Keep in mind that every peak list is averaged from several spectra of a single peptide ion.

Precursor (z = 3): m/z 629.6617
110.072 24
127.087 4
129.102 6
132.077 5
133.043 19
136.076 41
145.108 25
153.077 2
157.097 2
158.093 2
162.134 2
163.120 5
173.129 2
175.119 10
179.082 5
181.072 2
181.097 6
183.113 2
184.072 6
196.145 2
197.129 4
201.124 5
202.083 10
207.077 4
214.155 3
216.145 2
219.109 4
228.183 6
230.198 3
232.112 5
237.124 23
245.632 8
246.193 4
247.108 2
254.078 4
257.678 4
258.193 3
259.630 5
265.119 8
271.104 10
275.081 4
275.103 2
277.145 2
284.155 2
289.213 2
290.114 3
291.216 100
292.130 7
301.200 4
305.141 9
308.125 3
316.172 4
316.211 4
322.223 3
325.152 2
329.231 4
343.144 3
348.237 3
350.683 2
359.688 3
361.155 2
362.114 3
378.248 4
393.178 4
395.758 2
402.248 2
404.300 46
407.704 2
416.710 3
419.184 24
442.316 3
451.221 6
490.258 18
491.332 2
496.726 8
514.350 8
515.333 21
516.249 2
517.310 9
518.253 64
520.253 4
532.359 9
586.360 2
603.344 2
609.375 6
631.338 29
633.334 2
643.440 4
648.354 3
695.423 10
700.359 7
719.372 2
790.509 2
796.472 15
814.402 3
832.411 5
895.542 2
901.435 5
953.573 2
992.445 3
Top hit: (itraq4)-C(cam)NVISNC(cam)VTYQIK(itraq4) - 99%
Monoisotopic mass: 1885.9634 Da; Intensity explained: 67%; Backbone bonds with an ion: 11 of 12; Stretches of unproven order: S5-N6
Explained peaks: {"291.216": "y1", "404.300": "y2", "532.359": "y3", "695.423": "y4", "796.472": "y5", "895.542": "y6", "305.141": "b1", "419.184": "b2", "518.253": "b3", "631.338": "b4", "832.411": "b6", "992.445": "b7", "514.350": "y3-H2O", "515.333": "y3-NH3", "700.359": "b5-H2O", "814.402": "b6-H2O", "277.145": "a1", "490.258": "a3", "603.344": "a4", "173.129": "internal IS-CO", "183.113": "internal IS-H2O", "184.072": "internal SN-H2O", "201.124": "internal IS", "202.083": "internal SN", "237.124": "internal TY-CO", "247.108": "internal TY-H2O", "265.119": "internal TY", "275.081": "internal NC(cam)", "292.130": "internal YQ", "343.144": "internal C(cam)VT-H2O", "361.155": "internal C(cam)VT", "362.114": "internal SNC(cam)", "393.178": "internal TYQ", "133.043": "immonium C(cam)", "136.076": "immonium Y", "145.108": "intact tag"}

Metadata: The biological material was derived from Plasmodium falciparum. Fragmentation | HCD.